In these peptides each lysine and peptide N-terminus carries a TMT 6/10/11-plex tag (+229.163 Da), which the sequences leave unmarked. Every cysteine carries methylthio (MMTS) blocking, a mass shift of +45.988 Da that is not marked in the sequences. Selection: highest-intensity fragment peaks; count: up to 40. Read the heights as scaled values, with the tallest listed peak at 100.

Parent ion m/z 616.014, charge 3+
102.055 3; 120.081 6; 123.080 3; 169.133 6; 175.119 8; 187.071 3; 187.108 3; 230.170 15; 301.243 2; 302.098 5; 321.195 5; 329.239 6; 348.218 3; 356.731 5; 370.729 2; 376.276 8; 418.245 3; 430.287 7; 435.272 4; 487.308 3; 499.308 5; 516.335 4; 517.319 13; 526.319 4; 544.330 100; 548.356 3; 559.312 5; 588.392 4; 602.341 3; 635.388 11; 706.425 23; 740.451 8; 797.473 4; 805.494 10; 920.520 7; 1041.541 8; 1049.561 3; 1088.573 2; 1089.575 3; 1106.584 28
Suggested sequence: VTNPVGEDVASIFLR - 99%
Monoisotopic mass: 1845.0199 Da
Cleavages seen: 12 of 14
Observed mass: 1845.020 Da
Order not fixed by the main ion series: P4-V5, F13-L14
Peaks accounted for: 175.119 (y(1)+), 435.272 (y(3)+), 548.356 (y(4)+), 635.388 (y(5)+), 706.425 (y(6)+), 805.494 (y(7)+), 920.520 (y(8)+), 1049.561 (y(9)+), 1106.584 (y(10)+), 329.239 (b(1)+), 430.287 (b(2)+), 544.330 (b(3)+), 740.451 (b(5)+), 797.473 (b(6)+), 1041.541 (b(8)+), 418.245 (y(3)-NH3+), 1088.573 (y(10)-H2O+), 526.319 (b(3)-H2O+), 301.243 (a(1)+), 516.335 (a(3)+), 187.071 (internal-GE), 302.098 (internal-GED), 102.055 (Imm-E), 120.081 (Imm-F), 230.170 (intact tag), 1089.575 (y(10)-H2O+ M+1)

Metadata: The sample under study is from Mus musculus. Sample conditions: strain: C57BL/6J; material: quadriceps muscle; extract: TiO2 phosphopeptide enrichment (acetyl-lysine flow-through); sex: male; mixed groups: young, aged, aged + Corylin, pooled reference. The digesting enzyme was trypsin. MS used: Orbitrap Fusion Lumos.